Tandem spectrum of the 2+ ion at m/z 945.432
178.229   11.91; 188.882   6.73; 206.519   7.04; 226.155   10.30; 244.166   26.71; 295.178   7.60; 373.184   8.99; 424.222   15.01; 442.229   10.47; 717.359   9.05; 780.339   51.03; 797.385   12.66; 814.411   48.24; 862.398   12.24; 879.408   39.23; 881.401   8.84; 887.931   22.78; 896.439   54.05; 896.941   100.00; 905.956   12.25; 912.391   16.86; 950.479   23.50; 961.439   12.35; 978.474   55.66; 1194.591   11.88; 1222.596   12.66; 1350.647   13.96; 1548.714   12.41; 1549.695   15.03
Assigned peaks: [(244.17, "y2"), (912.39, "y7"), (780.34, "b6"), (879.41, "b7"), (978.47, "b8"), (1222.60, "b10"), (1350.65, "b11"), (226.16, "y2-H2O"), (442.23, "y4-H3PO4"), (717.36, "y6-H3PO4"), (814.41, "y7-H3PO4"), (1548.71, "b13-H3PO4"), (950.48, "a8"), (896.44, "p-H3PO4++"), (373.18, "int. PFQ"), (896.94, "p-H3PO4++ 13C")]
Top hit: NHREQDVVPFQES(ph)PK
Match probability: 99%
Runners-up: none in contention
Modifications: phosphorylation on S13 | Elemental formula: C78H121N24O29P | Calculated mass: 1888.8469 Da | Matched intensity: 76% | Bond coverage: 6 of 14 | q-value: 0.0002 | From protein: SH3 and multiple ankyrin repeat domains protein 1 (Shank1, D3YZU1) | Position in protein: 401-415 | Taxon: Mus musculus | Measured neutral mass: 1888.849 Da

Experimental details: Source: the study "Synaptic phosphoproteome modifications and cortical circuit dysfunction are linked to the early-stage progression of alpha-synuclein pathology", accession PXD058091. The biological material was derived from Mus musculus. Experimental condition: strain: C57; material: sensorimotor cortex homogenate; treatment: alpha-synuclein preformed fibrils; time: 3 months post-injection; extract: phosphopeptide enrichment (PolyMAC). Digestion enzyme: trypsin. The fragmentation method was HCD, and the measurements were made on Orbitrap Fusion Lumos.